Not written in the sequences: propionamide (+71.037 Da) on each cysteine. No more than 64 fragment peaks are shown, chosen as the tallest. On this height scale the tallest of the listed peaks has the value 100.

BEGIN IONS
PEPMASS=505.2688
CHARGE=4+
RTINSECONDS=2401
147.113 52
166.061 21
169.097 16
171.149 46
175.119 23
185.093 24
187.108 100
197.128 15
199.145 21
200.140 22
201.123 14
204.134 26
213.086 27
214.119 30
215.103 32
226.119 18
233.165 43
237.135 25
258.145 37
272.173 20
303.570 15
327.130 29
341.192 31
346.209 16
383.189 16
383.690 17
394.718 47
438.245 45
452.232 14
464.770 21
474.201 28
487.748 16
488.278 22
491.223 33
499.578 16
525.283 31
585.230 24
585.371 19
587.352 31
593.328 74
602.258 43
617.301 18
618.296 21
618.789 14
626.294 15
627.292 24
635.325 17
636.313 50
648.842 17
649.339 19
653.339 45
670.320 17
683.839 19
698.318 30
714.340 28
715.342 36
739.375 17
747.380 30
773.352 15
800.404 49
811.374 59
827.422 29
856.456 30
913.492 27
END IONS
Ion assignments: y1 = 147.113, y3 = 346.209, y10^2 = 593.328, y12^2 = 739.375, b2 = 215.103, y2-NH3 = 258.145, y11-H2O^2 = 648.842, y11-NH3^2 = 649.339, a2 = 187.108
Leading candidate: DVVNIYEPQLQHHVAQK, probability 0.90
Error: +3.9 ppm
Intensity explained: 20%
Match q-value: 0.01
From protein: UDP-N-acetylhexosamine pyrophosphorylase (UAP1, F1MJP7)
Location: 340-356

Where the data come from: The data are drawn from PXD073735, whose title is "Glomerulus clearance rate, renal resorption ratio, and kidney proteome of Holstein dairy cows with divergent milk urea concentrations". Material from Bos taurus was analysed. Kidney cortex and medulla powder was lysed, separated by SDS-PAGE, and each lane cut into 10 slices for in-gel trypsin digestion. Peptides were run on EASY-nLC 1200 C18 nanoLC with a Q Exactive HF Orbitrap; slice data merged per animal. The protease here was trypsin. MS/MS acquired on Q Exactive HF.